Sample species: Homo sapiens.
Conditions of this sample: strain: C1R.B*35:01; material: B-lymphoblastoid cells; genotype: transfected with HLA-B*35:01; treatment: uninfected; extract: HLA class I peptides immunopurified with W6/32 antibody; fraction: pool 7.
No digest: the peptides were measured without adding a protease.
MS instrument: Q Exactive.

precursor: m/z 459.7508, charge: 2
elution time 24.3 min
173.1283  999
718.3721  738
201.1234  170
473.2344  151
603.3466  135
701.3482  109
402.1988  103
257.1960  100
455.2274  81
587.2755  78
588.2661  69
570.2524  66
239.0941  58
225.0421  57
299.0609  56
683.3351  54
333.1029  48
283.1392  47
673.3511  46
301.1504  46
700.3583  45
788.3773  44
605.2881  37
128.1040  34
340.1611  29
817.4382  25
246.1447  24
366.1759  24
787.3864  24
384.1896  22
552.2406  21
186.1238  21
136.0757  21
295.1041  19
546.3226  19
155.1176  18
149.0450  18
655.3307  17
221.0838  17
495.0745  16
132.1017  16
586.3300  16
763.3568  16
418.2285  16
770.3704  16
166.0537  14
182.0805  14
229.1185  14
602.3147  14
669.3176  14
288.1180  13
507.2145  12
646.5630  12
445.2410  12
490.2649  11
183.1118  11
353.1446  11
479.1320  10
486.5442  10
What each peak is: y1 at 132.1017; y2 at 246.1447; y4 at 418.2285; y5 at 546.3226; y6 at 603.3466; y7 at 718.3721; y8 at 817.4382; b2 at 201.1234; b6 at 602.3147; b7 at 673.3511; b8 at 787.3864; y2-NH3 at 229.1185; y7-H2O at 700.3583; y7-NH3 at 701.3482; b2-H2O at 183.1118; b8-NH3 at 770.3704; a2 at 173.1283; internal GK at 186.1238; internal DGK at 301.1504; internal DGKT at 402.1988
Leading candidate: TVDGKTANL
Certainty: 0.99
Modifications: none
Intensity explained: 65%
Backbone bonds with an ion: 8 of 8
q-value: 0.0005
Protein: Cleavage and polyadenylation specificity factor subunit 3 (CPSF3, Q9UKF6)
Species: Homo sapiens